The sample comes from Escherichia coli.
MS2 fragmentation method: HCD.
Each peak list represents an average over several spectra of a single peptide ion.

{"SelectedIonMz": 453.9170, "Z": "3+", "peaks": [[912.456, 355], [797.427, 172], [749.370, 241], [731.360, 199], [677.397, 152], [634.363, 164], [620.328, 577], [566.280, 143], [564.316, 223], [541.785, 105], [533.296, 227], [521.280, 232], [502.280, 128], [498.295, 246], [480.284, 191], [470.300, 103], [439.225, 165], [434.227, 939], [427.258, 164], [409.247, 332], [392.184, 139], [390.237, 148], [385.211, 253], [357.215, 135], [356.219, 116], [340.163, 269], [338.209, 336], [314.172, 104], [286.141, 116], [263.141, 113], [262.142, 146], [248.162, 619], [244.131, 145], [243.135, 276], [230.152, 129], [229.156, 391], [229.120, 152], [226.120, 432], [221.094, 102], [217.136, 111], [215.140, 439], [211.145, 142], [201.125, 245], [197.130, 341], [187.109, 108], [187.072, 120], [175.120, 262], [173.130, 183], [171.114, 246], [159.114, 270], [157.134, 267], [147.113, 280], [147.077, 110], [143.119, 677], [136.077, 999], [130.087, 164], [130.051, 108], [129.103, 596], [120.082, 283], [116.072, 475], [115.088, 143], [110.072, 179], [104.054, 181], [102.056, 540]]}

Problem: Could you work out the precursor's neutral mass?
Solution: From (m/z − 1.00728) × 3 we get 1358.729 Da.

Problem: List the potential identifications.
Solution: EILAALESVGETK
Confidence: 0.99

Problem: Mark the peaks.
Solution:
  147.113 y1 +K
  248.162 y2 +T
  434.227 y4 +GE
  533.296 y5 +V
  620.328 y6 +S
  749.370 y7 +E
  243.135 b2 +EI
  356.219 b3 +L
  427.258 b4 +A
  498.295 b5 +A
  129.103 y1-18
  130.087 y1-17
  230.152 y2-18
  116.072 y2-17^2
  731.360 y7-18
  338.209 b3-18
  409.247 b4-18
  480.284 b5-18
  102.056 a1
  215.140 a2
  470.300 a5
  226.120 int. SVG-18
  244.131 int. SVG
  286.141 int. VGE
  314.172 int. ALE
  385.211 int. AALE

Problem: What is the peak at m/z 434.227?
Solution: The ion y4 gives the peak at m/z 434.227; it corresponds to the last 4 residues (GETK), charge 1+.